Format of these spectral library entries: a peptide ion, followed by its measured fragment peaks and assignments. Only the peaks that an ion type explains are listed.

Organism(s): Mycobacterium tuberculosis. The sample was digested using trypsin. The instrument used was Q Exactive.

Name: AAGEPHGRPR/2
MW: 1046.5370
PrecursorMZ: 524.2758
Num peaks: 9
110.072 47 immonium H
115.087 38 a2
143.081 32 b2
157.108 27 y1-H2O
175.118 100 y1
200.104 43 b3
272.173 47 y2
702.389 63 y6-NH3
719.420 35 y6
Estimated confidence: confident, 99%

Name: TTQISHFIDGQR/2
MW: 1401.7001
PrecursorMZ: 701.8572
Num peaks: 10
101.072 62 immonium Q
120.082 39 immonium F
175.120 32 y1
185.093 29 b2-H2O
313.149 52 b3-H2O
331.161 25 b3
360.201 100 y3
588.302 30 y5
872.425 32 y7
959.469 84 y8
Estimated confidence: confident, 99%

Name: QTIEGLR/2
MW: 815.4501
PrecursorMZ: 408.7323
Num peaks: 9
101.072 29 a1
158.092 24 y1-NH3
175.118 81 y1
212.102 23 b2-H2O
345.226 84 y3
456.257 25 y4-H2O
474.265 100 y4
587.354 70 y5
688.393 27 y6
Estimated confidence: confident, 99%

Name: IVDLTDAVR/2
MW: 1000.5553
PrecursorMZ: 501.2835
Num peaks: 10
158.092 15 y1-NH3
175.118 98 y1
185.166 100 a2
213.160 32 b2
328.192 15 b3
345.226 29 y3
561.297 17 y5
674.378 22 y6
789.402 76 y7
888.496 16 y8
Estimated confidence: confident, 99%